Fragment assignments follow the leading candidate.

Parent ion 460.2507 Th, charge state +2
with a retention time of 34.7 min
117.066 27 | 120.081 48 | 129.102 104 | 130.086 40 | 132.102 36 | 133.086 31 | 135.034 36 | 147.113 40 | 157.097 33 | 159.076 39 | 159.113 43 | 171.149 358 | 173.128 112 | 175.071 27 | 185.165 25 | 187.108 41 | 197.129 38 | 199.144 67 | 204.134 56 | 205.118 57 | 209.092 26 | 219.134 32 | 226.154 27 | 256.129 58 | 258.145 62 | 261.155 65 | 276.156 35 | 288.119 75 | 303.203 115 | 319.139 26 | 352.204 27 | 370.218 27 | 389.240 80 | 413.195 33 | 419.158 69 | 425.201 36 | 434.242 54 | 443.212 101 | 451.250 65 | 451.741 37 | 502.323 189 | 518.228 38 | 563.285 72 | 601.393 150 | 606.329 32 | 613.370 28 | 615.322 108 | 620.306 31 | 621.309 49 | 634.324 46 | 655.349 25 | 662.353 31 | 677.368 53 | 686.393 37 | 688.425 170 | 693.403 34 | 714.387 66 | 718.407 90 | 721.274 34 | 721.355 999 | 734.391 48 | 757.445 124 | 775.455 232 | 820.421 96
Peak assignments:
* 721.355 = y7
* 171.149 = a2
* 303.203 = y3
* 129.102 = y1-H2O
* 820.421 = y8
* 288.119 = internal SAE
* 563.285 = y5
* 419.158 = internal SAEM
* 199.144 = b2
* 258.145 = internal VSA
* 204.134 = y2
* 434.242 = y4
* 634.324 = y6
* 187.108 = y2-NH3
* 130.086 = y1-NH3
* 147.113 = y1
* 159.076 = internal SA
* 451.741 = p-NH3(2+)
* 157.097 = internal VG
Sequence: VVSAEMVGK (confidence 99%)
Mods: none
Theoretical neutral mass: 918.4845 Da
Mass error: +2.6 ppm
Protein: Parkin coregulated gene protein (PACRG, Q96M98)
Residues: 176-184
Protein's organism: Homo sapiens
Order not fixed by the main ion series: none

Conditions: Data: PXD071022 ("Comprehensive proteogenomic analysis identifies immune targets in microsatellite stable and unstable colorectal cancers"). Organism: Homo sapiens. Recorded for this sample: material: primary tumor tissue (colon); clinical group: gastrointestinal stromal tumor; extract: HLA class I peptides (W6/32 immunoprecipitation). Enzyme field: none; sample not digested. MS used: Orbitrap Ascend.